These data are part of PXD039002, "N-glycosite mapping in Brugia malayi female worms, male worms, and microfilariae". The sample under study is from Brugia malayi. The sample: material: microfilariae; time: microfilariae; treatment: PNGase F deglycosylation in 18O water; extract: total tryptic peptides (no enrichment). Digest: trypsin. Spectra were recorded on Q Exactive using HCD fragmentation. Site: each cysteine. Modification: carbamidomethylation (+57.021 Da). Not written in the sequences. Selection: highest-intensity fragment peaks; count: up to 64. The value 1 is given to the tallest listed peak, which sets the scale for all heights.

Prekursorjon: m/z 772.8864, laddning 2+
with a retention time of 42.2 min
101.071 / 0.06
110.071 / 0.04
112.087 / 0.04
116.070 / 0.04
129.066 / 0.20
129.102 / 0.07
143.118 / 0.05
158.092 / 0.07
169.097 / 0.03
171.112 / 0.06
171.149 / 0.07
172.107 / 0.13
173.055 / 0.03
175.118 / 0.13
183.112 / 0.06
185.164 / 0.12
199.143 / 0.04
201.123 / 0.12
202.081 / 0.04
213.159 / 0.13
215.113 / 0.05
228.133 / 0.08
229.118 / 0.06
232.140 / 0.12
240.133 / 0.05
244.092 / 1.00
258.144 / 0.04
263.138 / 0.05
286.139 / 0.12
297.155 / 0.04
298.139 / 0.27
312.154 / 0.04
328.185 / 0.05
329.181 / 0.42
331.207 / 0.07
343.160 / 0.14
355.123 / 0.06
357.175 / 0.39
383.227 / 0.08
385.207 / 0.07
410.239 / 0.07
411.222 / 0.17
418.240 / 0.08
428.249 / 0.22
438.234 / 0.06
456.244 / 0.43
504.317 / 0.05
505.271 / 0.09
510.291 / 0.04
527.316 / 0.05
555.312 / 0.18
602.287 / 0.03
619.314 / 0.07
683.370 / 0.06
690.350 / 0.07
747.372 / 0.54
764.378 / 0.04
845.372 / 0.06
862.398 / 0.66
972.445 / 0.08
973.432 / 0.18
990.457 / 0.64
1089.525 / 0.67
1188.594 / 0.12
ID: AGDLVVQN[Deamidated]GANSSVGR
Chance of being right: 99%
Runners-up: none in contention
Chemical formula: C62H105N21O25 | Calculated monoisotopic mass: 1543.7590 Da | Share of listed intensity explained: 85% | Cleavages seen: 14 of 15 | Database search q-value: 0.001
What each peak is:
101.071 / 0.06 [a2]
110.071 / 0.04 [?]
112.087 / 0.04 [imm(R-NH3)]
116.070 / 0.04 [?]
129.066 / 0.20 [b2]
129.102 / 0.07 [?]
143.118 / 0.05 [?]
158.092 / 0.07 [y1-NH3]
169.097 / 0.03 [?]
171.112 / 0.06 [?]
171.149 / 0.07 [internal-VV-CO]
172.107 / 0.13 [?]
173.055 / 0.03 [internal-GD]
175.118 / 0.13 [y1]
183.112 / 0.06 [?]
185.164 / 0.12 [internal-LV-CO]
199.143 / 0.04 [internal-VV]
201.123 / 0.12 [internal-DL-CO]
202.081 / 0.04 [internal-NS]
213.159 / 0.13 [internal-LV]
215.113 / 0.05 [y2-NH3]
228.133 / 0.08 [internal-VQ]
229.118 / 0.06 [internal-DL]
232.140 / 0.12 [y2]
240.133 / 0.05 [?]
244.092 / 1.00 [b3]
258.144 / 0.04 [?]
263.138 / 0.05 [?]
286.139 / 0.12 [internal-GDL]
297.155 / 0.04 [?]
298.139 / 0.27 [?]
312.154 / 0.04 [?]
328.185 / 0.05 [internal-DLV]
329.181 / 0.42 [a4]
331.207 / 0.07 [y3]
343.160 / 0.14 [internal-VQN[Deamidated]]
355.123 / 0.06 [?]
357.175 / 0.39 [b4]
383.227 / 0.08 [?]
385.207 / 0.07 [internal-GDLV]
410.239 / 0.07 [?]
411.222 / 0.17 [?]
418.240 / 0.08 [y4]
428.249 / 0.22 [a5]
438.234 / 0.06 [b5-H2O]
456.244 / 0.43 [b5]
504.317 / 0.05 [?]
505.271 / 0.09 [y5]
510.291 / 0.04 [?]
527.316 / 0.05 [a6]
555.312 / 0.18 [b6]
602.287 / 0.03 [y6-NH3]
619.314 / 0.07 [y6]
683.370 / 0.06 [b7]
690.350 / 0.07 [y7]
747.372 / 0.54 [y8]
764.378 / 0.04 [parent-NH3²⁺]
845.372 / 0.06 [y9-NH3]
862.398 / 0.66 [y9]
972.445 / 0.08 [y10-H2O]
973.432 / 0.18 [y10-NH3]
990.457 / 0.64 [y10]
1089.525 / 0.67 [y11]
1188.594 / 0.12 [y12]